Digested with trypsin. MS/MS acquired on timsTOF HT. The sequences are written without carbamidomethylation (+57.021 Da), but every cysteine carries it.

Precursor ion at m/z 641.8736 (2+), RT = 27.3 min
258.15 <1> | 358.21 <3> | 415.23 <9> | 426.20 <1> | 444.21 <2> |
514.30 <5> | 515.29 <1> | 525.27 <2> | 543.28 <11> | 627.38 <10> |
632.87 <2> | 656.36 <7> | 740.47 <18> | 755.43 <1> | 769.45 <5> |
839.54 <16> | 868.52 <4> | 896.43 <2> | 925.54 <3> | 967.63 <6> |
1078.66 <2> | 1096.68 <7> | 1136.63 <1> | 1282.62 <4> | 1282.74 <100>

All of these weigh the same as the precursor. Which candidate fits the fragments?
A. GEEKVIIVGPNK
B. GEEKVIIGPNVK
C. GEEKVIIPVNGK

A, i.e. GEEKVIIVGPNK. b and y ions that find a matching peak: 15 for A, 11 for B and 11 for C.

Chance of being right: 0.99
Annotation: 358.21 = y3, 415.23 = y4, 514.30 = y5, 627.38 = y6, 740.47 = y7, 839.54 = y8, 967.63 = y9, 1096.68 = y10, 444.21 = b4, 543.28 = b5, 656.36 = b6, 769.45 = b7, 868.52 = b8, 925.54 = b9, 1136.63 = b11, 1078.66 = y10-H2O, 426.20 = b4-H2O, 525.27 = b5-H2O, 632.87 = precursor-H2O²⁺, 1282.74 = precursor, 258.15 = internal EK